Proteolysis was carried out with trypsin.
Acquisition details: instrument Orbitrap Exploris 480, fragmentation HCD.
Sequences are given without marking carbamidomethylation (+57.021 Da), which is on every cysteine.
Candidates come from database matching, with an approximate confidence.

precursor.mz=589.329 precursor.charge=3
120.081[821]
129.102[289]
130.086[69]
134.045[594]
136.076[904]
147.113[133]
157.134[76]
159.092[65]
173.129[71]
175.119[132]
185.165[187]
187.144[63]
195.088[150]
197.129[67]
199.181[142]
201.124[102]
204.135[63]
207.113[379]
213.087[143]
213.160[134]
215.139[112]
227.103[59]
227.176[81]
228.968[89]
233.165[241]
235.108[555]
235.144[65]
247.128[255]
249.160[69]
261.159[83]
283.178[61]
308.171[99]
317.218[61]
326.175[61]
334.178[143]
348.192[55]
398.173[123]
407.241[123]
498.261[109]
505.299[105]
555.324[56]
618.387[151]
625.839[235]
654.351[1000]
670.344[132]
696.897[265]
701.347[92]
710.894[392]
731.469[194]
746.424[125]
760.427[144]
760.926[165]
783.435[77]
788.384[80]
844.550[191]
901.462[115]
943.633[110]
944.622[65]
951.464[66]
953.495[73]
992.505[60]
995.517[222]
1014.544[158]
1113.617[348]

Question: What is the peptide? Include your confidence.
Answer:
  KGGTIEDSILVHGLVLD (high, 99%)

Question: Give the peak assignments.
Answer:
| m/z | ion |
|---|---|
| 134.045 | y1+ |
| 247.128 | y2+ |
| 308.171 | int(HGL) |
| 407.241 | int(LVHG) |
| 625.839 | b12++ |
| 654.351 | b13++ |
| 701.347 | b7+ |
| 710.894 | b14++ |
| 760.427 | b15++ |
| 760.926 | b15++ isotope |
| 788.384 | b8+ |
| 901.462 | b9+ |
| 1014.544 | b10+ |
| 1113.617 | b11+ |